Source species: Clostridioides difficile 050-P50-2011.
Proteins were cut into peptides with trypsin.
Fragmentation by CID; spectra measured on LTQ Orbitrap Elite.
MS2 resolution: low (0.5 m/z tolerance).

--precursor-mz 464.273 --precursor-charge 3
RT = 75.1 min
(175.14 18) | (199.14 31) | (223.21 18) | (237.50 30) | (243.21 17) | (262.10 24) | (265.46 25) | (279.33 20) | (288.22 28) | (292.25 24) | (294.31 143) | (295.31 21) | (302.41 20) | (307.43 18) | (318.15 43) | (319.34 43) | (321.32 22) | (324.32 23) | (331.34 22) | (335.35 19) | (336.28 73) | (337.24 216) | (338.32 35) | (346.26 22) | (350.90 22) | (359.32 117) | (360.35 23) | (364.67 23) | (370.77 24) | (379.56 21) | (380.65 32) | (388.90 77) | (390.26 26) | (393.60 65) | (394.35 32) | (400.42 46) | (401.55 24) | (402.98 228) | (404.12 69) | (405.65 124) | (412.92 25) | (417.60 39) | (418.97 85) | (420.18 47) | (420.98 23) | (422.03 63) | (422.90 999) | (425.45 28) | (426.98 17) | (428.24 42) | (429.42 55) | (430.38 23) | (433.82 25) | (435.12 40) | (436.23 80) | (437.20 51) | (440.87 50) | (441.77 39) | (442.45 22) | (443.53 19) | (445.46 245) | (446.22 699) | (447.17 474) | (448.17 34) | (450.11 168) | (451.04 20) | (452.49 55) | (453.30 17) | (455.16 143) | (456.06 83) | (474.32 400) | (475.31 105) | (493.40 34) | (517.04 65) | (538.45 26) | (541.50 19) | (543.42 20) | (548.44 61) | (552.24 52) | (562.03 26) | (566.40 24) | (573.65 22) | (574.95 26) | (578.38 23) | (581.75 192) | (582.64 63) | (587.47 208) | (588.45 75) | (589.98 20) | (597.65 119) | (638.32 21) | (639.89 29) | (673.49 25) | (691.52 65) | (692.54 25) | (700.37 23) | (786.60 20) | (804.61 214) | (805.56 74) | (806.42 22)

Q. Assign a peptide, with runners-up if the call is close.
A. LEHIPTLIDALR
Match probability: 0.99

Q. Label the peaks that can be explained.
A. 288.22 y2 | 294.31 y5^2 | 337.24 b6-H2O^2 | 359.32 y3 | 360.35 y3+i | 402.98 b7^2 | 450.11 y8^2 | 474.32 y4 | 493.40 b4 | 587.47 y5 | 588.45 y5+i | 691.52 b6 | 692.54 b6+i | 804.61 b7 | 805.56 b7+i

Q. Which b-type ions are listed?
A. b4, b6 and b7.

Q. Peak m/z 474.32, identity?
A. m/z: 474.32 | Ion: y4 | Description: the last 4 residues (DALR), charge 1+